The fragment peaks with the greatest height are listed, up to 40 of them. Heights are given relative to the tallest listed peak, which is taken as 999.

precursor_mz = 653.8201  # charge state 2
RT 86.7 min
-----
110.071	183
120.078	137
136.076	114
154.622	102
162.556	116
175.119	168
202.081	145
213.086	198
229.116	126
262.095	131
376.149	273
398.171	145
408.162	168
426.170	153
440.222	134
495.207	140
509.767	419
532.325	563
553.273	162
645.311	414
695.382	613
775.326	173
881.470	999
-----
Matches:
1. NSSHWYPFLR, 99%
PTMs: none
Formula: C62H83N17O15
Theoretical neutral mass: 1305.6255 Da
Matched intensity: 76%
Bonds covered: 6 of 9
Residues the ladder does not order: N1-S2, P7-L9
Fragment assignments: 110.071 [immonium H] | 120.078 [immonium F] | 136.076 [immonium Y] | 175.119 [y1] | 202.081 [b2] | 408.162 [b4-H2O] | 426.170 [b4] | 509.767 [y7(2+)] | 532.325 [y4] | 553.273 [y8(2+)] | 645.311 [prec-NH3(2+)] | 695.382 [y5] | 775.326 [b6] | 881.470 [y6]

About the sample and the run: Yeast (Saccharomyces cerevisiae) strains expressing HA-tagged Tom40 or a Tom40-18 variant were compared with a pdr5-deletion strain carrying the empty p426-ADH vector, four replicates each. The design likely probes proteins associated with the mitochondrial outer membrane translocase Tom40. Proteins were subjected to digestion with trypsin. Which fragmentation method? HCD.